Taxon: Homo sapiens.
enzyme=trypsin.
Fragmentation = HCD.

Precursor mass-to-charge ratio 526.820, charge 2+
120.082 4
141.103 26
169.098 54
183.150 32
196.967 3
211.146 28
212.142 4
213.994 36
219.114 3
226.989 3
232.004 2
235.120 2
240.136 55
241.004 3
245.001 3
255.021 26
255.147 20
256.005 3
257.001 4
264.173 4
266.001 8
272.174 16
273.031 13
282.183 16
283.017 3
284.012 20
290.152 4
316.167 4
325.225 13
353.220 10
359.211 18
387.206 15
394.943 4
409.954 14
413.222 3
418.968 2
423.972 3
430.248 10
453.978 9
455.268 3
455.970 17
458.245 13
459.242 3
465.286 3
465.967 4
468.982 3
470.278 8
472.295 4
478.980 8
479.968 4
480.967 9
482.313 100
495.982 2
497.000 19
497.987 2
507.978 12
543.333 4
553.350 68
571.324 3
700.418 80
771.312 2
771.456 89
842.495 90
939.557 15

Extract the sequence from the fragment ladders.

Precursor record: m/z 526.820 | charge 2+ | neutral mass 1051.625 Da.

y ladder, starting at 19.018 for water plus a proton, read from the C-terminus:
y2 272.174: +253.156 = a gap consistent with P + R
y4 482.313: +210.139 = a gap consistent with L/I + P
y5 553.350: +71.037 = A
y6 700.418: +147.068 = F
y7 771.456: +71.038 = A
y8 842.495: +71.039 = A
y9 939.557: +97.062 = P
Spacing between the final y ion and MH+: 113.08 = L/I

The b series goes from the N-terminus, and its starting value is a proton (1.007):
b2 211.146: +210.139 = a gap consistent with L/I + P
b3 282.183: +71.037 = A
b4 353.220: +71.037 = A
b6 571.324: +218.104 = a gap consistent with A + F

What the steps support is LPAAFA{210.139}{253.156}; they leave the rest open. Any L could be I.

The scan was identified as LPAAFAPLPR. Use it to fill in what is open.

PL weighs 210.137, for the gap of 210.139.
PR weighs 253.154, for the gap of 253.156.
Its calculated mass is 1051.618 Da, and the precursor gives 1051.625.

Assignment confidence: firm, 99%
Peak labels: 120.082 (immonium F); 141.103 (internal PA-CO); 169.098 (internal PA); 183.150 (a2); 211.146 (b2); 219.114 (internal AF); 240.136 (internal PAA); 255.147 (y2-NH3); 264.173 (b3-H2O); 272.174 (y2); 282.183 (b3); 290.152 (internal AAF); 316.167 (internal FAP); 325.225 (a4); 353.220 (b4); 387.206 (internal PAAF); 458.245 (internal PAAFA); 465.286 (y4-NH3); 470.278 (y9^2+); 482.313 (y4); 543.333 (a6); 553.350 (y5); 571.324 (b6); 700.418 (y6); 771.456 (y7); 842.495 (y8); 939.557 (y9)